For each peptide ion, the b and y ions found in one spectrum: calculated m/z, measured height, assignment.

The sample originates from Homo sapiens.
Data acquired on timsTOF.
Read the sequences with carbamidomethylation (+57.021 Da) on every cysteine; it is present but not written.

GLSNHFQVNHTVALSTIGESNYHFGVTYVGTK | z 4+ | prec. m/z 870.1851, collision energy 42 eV
305.182 92 y3
404.250 42 y4
554.793 19 y10++
567.314 39 y5
567.776 86 b10++
618.299 88 b11++
636.325 45 y11++
656.315 74 b6
667.834 58 b12++
668.361 60 y6
693.346 71 y12++
703.352 78 b13++
759.894 37 b14++
784.374 7 b7
801.383 57 y14++
824.451 40 y8
829.894 80 y15++
883.442 29 b8
886.436 67 y16++
936.960 62 y17++
971.520 59 y9
980.476 100 y18++
997.485 29 b9
1072.537 59 y20++
1104.046 61 b21++
1108.579 17 y10
1122.071 47 y21++
1134.544 33 b10
1271.642 29 y11
1658.781 79 y15

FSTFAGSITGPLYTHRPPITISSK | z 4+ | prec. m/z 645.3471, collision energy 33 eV
336.155 79 b3
483.224 46 b4
535.309 40 y5
554.261 7 b5
568.333 58 y10++
611.282 26 b6
698.314 61 b7
700.388 61 y12++
805.457 61 y14++
833.967 48 y15++
842.498 54 y8
884.491 79 y16++
941.033 100 y17++
969.468 39 b10
1013.060 39 y19++
1048.579 41 y20++

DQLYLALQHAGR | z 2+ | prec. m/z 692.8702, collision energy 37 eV
303.178 88 y3
357.177 42 b3
440.236 11 y4
520.240 27 b4
568.295 100 y5
681.379 66 y6
752.416 90 y7
865.500 63 y8
1028.564 61 y9
1082.563 50 b9

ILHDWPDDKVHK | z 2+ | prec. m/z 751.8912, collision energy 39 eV
364.234 82 b3
479.261 70 b4
511.335 63 y4
626.362 81 y5
665.341 74 b5
741.389 72 y6
838.442 100 y7
877.420 38 b7
1024.521 11 y8
1120.542 45 b9
1139.548 30 y9
1219.611 46 b10

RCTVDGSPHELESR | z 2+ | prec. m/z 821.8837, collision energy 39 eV
504.278 16 y4
632.282 46 b5
770.379 100 y6
776.336 26 b7
1011.485 14 y9
1381.616 47 b12